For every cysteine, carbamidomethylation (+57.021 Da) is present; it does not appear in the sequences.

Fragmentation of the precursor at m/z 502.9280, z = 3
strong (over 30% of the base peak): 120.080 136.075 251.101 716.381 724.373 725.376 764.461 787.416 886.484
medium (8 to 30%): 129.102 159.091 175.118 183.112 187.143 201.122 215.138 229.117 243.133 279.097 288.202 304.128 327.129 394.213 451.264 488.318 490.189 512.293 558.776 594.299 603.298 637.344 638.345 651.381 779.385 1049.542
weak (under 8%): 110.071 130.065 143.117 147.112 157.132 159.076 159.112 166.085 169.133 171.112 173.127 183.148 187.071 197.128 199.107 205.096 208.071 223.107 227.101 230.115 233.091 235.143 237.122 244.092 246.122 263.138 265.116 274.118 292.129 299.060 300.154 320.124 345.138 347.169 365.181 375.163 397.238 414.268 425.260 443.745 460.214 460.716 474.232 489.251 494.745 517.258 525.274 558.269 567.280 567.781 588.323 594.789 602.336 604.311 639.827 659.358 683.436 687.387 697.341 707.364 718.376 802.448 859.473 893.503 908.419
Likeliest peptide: IDAGTYVAGFSHLR (confidence 99%)
Calculated monoisotopic mass: 1505.7627 Da
Precursor mass error: -0.3 ppm
Neutral mass: 1505.762 Da
Peptide ends: one end was not made by the enzyme
Order not shown by the fragments: G4-T5
Peak assignments: 787.42 -> y7; 716.38 -> y6; 120.08 -> imm. F; 136.08 -> imm. Y; 886.48 -> y8; 175.12 -> y1; 229.12 -> b2; 201.12 -> a2; 512.29 -> y4; 288.20 -> y2; 1049.54 -> y9; 394.21 -> y7^2; 110.07 -> imm. H; 292.13 -> int GFS; 345.14 -> int DAGT; 604.31 -> y11^2; 659.36 -> y5; 443.75 -> y8^2; 274.12 -> int GFS-H2O; 567.78 -> y10-NH3^2 iso1; 697.34 -> y13^2; 525.27 -> y9^2; 300.15 -> b3; 425.26 -> y3; 639.83 -> y12^2; 567.28 -> y10-NH3^2; 244.09 -> int DAG

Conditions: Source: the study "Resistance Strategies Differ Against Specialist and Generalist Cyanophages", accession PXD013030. The sample: organism: Synechococcus; treatment: cyanophage infection. Protease: trypsin. Fragmentation was carried out by HCD, with Q Exactive as the instrument.